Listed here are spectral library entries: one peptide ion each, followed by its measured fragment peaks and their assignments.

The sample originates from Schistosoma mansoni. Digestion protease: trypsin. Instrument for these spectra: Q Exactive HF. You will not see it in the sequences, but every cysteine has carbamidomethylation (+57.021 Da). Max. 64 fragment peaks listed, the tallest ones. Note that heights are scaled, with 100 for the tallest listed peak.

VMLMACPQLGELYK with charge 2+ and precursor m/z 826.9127
120.08 12
128.11 4
129.10 17 y1-H2O+
130.09 7 y1-NH3+
133.04 10 imm(C(cam))
136.08 10 imm(Y)
140.51 4
147.11 10 y1+
155.12 19
165.67 3
169.13 6
170.56 5
173.05 4
173.61 4
175.12 9
177.78 4
181.10 4
185.16 5
203.12 35 a2+
217.14 5 int. ML-CO
219.39 4
226.12 6 int. PQ
231.12 59 b2+
238.23 4
245.13 10 int. ML
263.14 16
272.17 7
292.97 4
303.36 7
310.17 8 y2+
316.17 5 int. LMA
329.14 4
338.18 5
339.20 4 int. PQL
344.20 25 b3+
364.76 5
382.56 5
394.18 11
394.22 15
394.26 18
394.29 8
409.50 4
423.26 6 y3+
430.95 5
458.30 12
609.32 9 y5+
638.35 6 int. PQLGEL
668.28 6
685.31 6
722.41 9 y6+
765.41 20
818.44 6
840.65 10
855.50 7
947.52 100 y8+
1034.56 8
1107.55 32 y9+
1178.58 29 y10+
1308.71 9
1309.62 14 y11+
1576.74 53
1577.04 65
Probability correct: 0.99

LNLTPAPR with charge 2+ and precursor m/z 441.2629
72.08 5
74.06 4 imm(T)
80.94 1
80.95 2
84.04 5
84.08 2
86.10 100 imm(L/I)
87.06 2 imm(N)
102.05 2
120.08 11
129.07 3
129.10 5
136.08 2
139.12 11
141.10 2 int. PA-CO
147.11 4
169.10 2 int. PA
173.13 2
183.11 14
187.14 3 int. LT-CO
197.13 7 int. LT-H2O
199.43 3
200.14 13 a2+
201.12 3
207.11 4
211.11 14 b2-NH3+
212.14 3
215.14 11 int. LT
228.13 52 b2+
230.15 1
248.16 3
255.14 16 y2-NH3+
272.17 7 y2+
276.73 3
284.16 3
296.20 7
311.17 1 int. NLT-H2O
312.15 3
324.19 2 b3-NH3+
329.18 2 int. NLT
341.22 6 b3+
343.21 4 y3+
349.23 7
379.23 1
388.22 2
397.24 3
406.23 11
413.22 1
423.23 5 y4-NH3+
425.24 2 b4-NH3+
468.26 2
497.28 11
523.30 1 y5-H2O+
541.31 38 y5+
553.30 5
569.25 2
578.82 1
610.37 4
614.36 2
636.38 6 y6-H2O+
640.33 9
654.39 49 y6+
682.33 2
768.44 17 y7+
Probability correct: 0.99

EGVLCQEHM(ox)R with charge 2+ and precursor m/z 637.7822
88.98 6
95.30 5
110.07 9 imm(H)
112.61 7
119.20 4
120.45 5
126.05 5
128.13 12
129.10 25
130.09 8
131.12 6
132.61 4
147.11 11
170.58 8
171.23 5
175.12 13 y1+
187.07 31 b2+
189.09 13
207.05 6
217.08 7
224.25 7
240.13 11
286.14 32 b3+
288.29 5
317.23 5
322.15 12 y2+
343.86 6
364.24 8
392.78 7
395.21 13 y3-CH4SO+
402.58 15
402.61 15
524.26 12 y4-CH4SO+
529.77 16
559.55 8
614.85 12
622.75 9
652.31 31 y5-CH4SO+
716.31 16 y5+
793.39 14
795.34 8
812.34 100 y6-CH4SO+
813.36 12
864.43 28
876.34 40 y6+
908.40 10
925.43 75 y7-CH4SO+
939.50 11
961.48 64
989.44 13
1058.53 24
1182.62 13
Probability correct: 0.99

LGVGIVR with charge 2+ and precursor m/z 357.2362
53.45 3
56.56 2
60.05 4
70.07 17
72.06 1
72.08 45 imm(V)
73.05 14
79.84 2
80.30 1
84.04 5
84.08 9
86.10 100 imm(L/I)
91.06 16
93.05 4
99.73 1
110.07 3
120.08 11
128.10 1
130.09 4
133.96 1
136.08 7
143.12 6 a2+
147.05 1
147.11 8
157.10 2 int. GV
164.29 1
171.11 9 b2+
175.05 2
175.12 16 y1+
181.47 1
183.15 5
185.16 9 int. IV-CO
199.18 1
212.43 1
213.16 3 int. IV
235.14 1
250.33 1
251.15 2
257.16 3 y2-NH3+
257.20 13
285.01 1
287.01 22
303.39 2
327.20 2 b4+
347.42 1
349.19 2
359.03 7
384.67 2
388.28 2
389.25 3
393.86 5
418.57 2
427.26 2 y4-NH3+
436.73 2
443.10 2
444.29 43 y4+
468.28 3
502.33 20
503.29 3
526.21 2
543.36 15 y5+
571.01 4
588.32 2
600.38 48 y6+
Probability correct: 0.98

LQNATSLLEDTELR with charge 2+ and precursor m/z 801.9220
112.59 8
120.06 4
129.10 12
131.12 28
136.08 8
147.11 9
157.13 32
163.55 5
173.13 5 int. SL-CO
175.12 10 y1+
200.17 6
201.12 5 int. SL
213.20 5
214.85 4
225.12 6 b2-NH3+
226.64 5
242.15 40 b2+
244.09 6
254.15 7
288.20 9 y2+
303.39 7
306.78 6
337.19 6
356.19 7 b3+
383.70 7
397.30 18
397.35 27
397.38 19
407.16 6
465.16 8
518.29 29 y4+
529.56 7
549.85 8
633.32 14 y5+
647.48 11
762.36 11 y6+
875.45 60 y7+
922.65 9
939.52 11
988.54 35 y8+
1000.16 10
1075.56 74 y9+
1176.61 75 y10+
1247.64 26 y11+
1361.69 100 y12+
1374.62 12
1589.05 28
1589.39 94
1589.61 37
Probability correct: 0.99

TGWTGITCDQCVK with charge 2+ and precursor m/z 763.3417
129.10 6 y1-H2O+
130.06 10
130.09 7 y1-NH3+
147.07 2
147.11 8 y1+
159.08 8 b2+
159.09 100 imm(W)
167.32 2
175.12 3
187.09 12
198.09 2
200.18 2
224.01 2
227.14 2
232.11 2
242.13 2
244.11 7 int. GW
246.18 2 y2+
252.62 2
262.12 4
263.15 5
265.12 3
271.11 2
272.16 4 int. TGI
276.16 2
287.20 2
288.13 3 int. WT
288.26 2
300.13 4
303.36 4
317.14 3
326.14 3
342.15 2
345.16 11 b3+
375.20 7
377.11 2 int. TCD
393.06 10
402.18 2 int. GWTG
404.12 10 int. CDQ
406.21 14 y3+
413.22 4
414.27 8
420.10 2
446.20 4 b4+
473.15 3
485.21 5 b5-H2O+
503.23 3 b5+
505.17 3 int. TCDQ
517.24 8 y4-NH3+
522.20 3
534.27 14 y4+
630.16 3
649.30 9 y5+
701.71 3
809.33 23 y6+
856.87 3
893.35 3 y7-NH3+
910.38 64 y7+
1023.46 10 y8+
1080.48 61 y9+
1163.51 3 y10-H2O+
1181.52 56 y10+
1191.52 3
1572.23 42
Probability correct: 0.99